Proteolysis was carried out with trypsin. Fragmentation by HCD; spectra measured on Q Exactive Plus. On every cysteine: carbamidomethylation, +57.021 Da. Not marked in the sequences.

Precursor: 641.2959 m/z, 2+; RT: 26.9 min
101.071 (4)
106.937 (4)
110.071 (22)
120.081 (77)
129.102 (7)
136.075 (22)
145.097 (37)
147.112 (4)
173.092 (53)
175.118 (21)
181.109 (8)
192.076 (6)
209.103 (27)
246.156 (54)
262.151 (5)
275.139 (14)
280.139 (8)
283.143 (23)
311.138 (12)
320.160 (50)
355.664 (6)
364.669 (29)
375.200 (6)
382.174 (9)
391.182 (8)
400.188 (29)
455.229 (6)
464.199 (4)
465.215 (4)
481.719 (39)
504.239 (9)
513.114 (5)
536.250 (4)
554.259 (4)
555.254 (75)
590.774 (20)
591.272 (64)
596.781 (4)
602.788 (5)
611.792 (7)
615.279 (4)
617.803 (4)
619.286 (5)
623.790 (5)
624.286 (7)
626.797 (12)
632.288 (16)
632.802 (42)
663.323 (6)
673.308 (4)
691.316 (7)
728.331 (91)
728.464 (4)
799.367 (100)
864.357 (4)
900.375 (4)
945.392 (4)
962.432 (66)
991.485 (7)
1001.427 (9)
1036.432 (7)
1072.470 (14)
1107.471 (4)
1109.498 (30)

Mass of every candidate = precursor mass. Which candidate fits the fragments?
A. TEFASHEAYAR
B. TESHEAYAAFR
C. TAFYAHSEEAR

Best fit: C
How many b and y ions match? 5 for A, 3 for B and 20 for C.

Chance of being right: 0.99
What each peak is: 799.367 -> y7, 728.331 -> y6, 120.081 -> imm F, 555.254 -> y9^2, 962.432 -> y8, 591.272 -> y5, 246.156 -> y2, 173.092 -> b2, 320.160 -> b3, 481.719 -> y8^2, 145.097 -> a2, 1109.498 -> y9, 400.188 -> y7^2, 364.669 -> y6^2, 209.103 -> internal-AH, 283.143 -> internal-FY-CO, 110.071 -> imm H, 136.075 -> imm Y, 175.118 -> y1, 590.774 -> y10^2, 632.288 -> p-H2O^2, 311.138 -> internal-FY, 382.174 -> internal-AFY, 504.239 -> y4, 391.182 -> y7-H2O^2, 181.109 -> internal-AH-CO, 1036.432 -> b9, 691.316 -> b6, 355.664 -> y6-H2O^2, 375.200 -> y3, 663.323 -> a6, 1107.471 -> b10, 673.308 -> b6-H2O, 536.250 -> b5-H2O, 465.215 -> b4-H2O, 554.259 -> b5